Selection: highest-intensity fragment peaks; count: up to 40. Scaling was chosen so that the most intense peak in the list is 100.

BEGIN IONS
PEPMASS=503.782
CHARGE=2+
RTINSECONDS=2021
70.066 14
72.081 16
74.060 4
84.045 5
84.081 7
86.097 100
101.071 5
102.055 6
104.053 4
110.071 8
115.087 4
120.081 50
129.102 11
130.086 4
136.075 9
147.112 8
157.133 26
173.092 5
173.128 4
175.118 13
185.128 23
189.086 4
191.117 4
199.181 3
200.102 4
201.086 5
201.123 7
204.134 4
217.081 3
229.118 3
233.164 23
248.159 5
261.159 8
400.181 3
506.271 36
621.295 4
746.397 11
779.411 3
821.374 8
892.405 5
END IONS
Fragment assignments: nothing assigned
Peptide: unidentified
Neutral mass: 1005.549 Da

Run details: Origin (species): Phaeocystis antarctica. Digestion enzyme: trypsin. Recorded on Q Exactive.